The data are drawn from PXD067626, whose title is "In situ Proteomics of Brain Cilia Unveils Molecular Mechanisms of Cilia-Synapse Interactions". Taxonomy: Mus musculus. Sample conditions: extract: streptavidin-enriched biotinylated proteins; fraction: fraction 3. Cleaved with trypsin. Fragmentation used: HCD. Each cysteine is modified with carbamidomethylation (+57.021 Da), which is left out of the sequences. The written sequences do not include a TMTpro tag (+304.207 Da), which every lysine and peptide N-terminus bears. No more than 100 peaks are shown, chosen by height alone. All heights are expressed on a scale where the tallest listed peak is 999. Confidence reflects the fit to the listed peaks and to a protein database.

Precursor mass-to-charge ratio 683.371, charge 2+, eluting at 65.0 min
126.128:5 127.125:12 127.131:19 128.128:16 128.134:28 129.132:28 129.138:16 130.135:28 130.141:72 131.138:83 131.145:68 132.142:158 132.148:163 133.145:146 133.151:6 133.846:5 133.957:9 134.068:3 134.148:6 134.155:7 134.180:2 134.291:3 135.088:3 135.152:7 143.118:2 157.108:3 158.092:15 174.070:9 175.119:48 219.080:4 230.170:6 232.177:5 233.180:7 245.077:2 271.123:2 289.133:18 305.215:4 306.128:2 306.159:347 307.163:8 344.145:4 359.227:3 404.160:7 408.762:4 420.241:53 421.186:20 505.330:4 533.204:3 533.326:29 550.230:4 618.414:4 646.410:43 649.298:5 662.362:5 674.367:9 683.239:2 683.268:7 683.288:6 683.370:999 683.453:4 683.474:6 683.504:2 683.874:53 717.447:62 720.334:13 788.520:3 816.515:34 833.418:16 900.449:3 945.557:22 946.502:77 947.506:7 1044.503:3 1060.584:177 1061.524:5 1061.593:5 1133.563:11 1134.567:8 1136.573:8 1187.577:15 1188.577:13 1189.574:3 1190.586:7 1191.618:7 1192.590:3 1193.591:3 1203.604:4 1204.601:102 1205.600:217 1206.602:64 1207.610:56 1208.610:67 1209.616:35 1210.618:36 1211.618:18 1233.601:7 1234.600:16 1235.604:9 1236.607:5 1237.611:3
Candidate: DILAVEDMR
Chance of being right: 0.99
Modified residues: only the fixed ones
Elemental formula: C52[13C]7H101N13[15N]2O19S
Theoretical neutral mass: 1364.7294 Da
Intensity explained: 77%
Bonds covered: 8 of 8
Protein match: Ubiquitin carboxyl-terminal hydrolase 25 (Usp25, P57080)
Protein's organism: Mus musculus
Residues whose order the peaks leave open: none
Explained peaks: prec++ = 683.37, y2 = 306.16, b7 = 1060.58, reporter ion = 132.15, reporter ion = 132.14, reporter ion = 133.15, reporter ion = 131.14, y8 = 946.50, reporter ion = 130.14, reporter ion = 131.15, b4 = 717.45, b1 = 420.24, y1 = 175.12, b3 = 646.41, b5 = 816.52, b2 = 533.33, reporter ion = 130.14, reporter ion = 128.13, reporter ion = 129.13, b6 = 945.56, y3 = 421.19, reporter ion = 127.13, y2-NH3 = 289.13, y7 = 833.42, reporter ion = 129.14, reporter ion = 128.13, y1-NH3 = 158.09, y6 = 720.33, reporter ion = 127.13, prec-H2O++ = 674.37, y2 iso1 = 307.16, y8 iso1 = 947.51, b8 = 1191.62, reporter ion = 135.15, reporter ion = 134.16, y3-NH3 = 404.16, reporter ion = 133.15, reporter ion = 134.15, reporter ion = 126.13, y5 = 649.30, b7 iso1 = 1061.59, a2 = 505.33, y4 = 550.23, int VED = 344.15, tag ion = 305.22, a3 = 618.41, y4-NH3 = 533.20, y1-H2O = 157.11, a5 = 788.52, int ED = 245.08